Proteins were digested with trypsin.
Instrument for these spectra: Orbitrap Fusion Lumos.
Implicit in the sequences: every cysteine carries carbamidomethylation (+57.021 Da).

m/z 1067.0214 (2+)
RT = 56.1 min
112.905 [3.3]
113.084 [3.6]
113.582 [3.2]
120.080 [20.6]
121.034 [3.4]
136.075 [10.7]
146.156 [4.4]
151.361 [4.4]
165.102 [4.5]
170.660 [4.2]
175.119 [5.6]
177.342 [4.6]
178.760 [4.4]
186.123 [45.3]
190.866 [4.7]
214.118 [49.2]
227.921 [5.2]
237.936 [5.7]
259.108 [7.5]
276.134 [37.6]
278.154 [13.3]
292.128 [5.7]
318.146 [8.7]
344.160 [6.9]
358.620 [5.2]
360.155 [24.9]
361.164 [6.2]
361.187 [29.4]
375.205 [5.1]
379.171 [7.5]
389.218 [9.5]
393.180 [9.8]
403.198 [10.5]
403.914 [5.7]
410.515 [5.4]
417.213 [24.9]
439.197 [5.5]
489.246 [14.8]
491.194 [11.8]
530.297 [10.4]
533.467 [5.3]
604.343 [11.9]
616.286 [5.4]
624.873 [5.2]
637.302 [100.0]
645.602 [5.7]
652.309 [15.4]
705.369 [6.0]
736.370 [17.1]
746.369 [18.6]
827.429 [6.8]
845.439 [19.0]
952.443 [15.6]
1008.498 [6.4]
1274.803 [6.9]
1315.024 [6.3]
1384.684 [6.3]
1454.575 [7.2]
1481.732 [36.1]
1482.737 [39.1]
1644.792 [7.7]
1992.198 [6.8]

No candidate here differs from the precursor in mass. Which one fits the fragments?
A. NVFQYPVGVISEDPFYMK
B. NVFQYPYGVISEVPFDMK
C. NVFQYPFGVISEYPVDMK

The peptide is NVFQYPYGVISEVPFDMK (B). For the b and y ions, the match counts are 8 for A, 12 for B and 9 for C.

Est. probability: 0.99
Annotated peaks: 120.080 [immonium F] | 136.075 [immonium Y] | 186.123 [a2+] | 214.118 [b2+] | 276.134 [internal FQ] | 278.154 [y2+] | 292.128 [internal QY] | 318.146 [internal PYG] | 344.160 [b3-NH3+] | 360.155 [internal PFD] | 361.187 [b3+] | 375.205 [internal VFQ] | 393.180 [y3+] | 417.213 [internal PYGV] | 439.197 [internal FQY] | 489.246 [b4+] | 491.194 [internal PFDM] | 530.297 [internal PYGVI] | 637.302 [y5+] | 652.309 [b5+] | 736.370 [y6+] | 952.443 [y8+] | 1384.684 [y12+] | 1481.732 [y13+] | 1482.737 [y13+ iso1] | 1644.792 [y14+]